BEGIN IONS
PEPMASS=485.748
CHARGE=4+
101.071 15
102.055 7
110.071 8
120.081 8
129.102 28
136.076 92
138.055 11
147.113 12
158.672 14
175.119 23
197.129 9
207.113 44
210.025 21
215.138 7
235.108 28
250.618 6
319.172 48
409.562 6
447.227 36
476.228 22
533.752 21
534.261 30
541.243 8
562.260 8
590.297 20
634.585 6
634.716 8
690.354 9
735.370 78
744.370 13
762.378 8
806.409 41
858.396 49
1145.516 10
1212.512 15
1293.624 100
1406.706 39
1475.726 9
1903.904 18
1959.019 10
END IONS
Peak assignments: 175.119: y1+; 319.172: y3+; 447.227: y4+; 534.261: y5+; 533.752: b10++; 590.297: b11++; 1293.624: b13+; 1406.706: b14+; 1475.726: b15-H2O+; 101.071: Q immonium; 110.071: H immonium
Sequences that fit: {"SGDRNGLTHQLGGLSQGSR": "90%"}
Mods: none
Chemical formula: C77H130N30O29
Calculated monoisotopic mass: 1938.9620 Da
Intensity explained: 37%
Bonds covered: 7 of 18
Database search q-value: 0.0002
Source protein: NF-kappa-B-activating protein (NKAP, Q8N5F7)
Position in protein: 50-68
Order taken from the database: S1-Q10, G17-S18

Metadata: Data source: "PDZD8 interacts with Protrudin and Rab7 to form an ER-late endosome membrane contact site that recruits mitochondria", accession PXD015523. Source organism: Homo sapiens. Digest: trypsin. The measurements were made on Q Exactive Plus. The software merged each recognised isotope cluster into one peak at charge 1.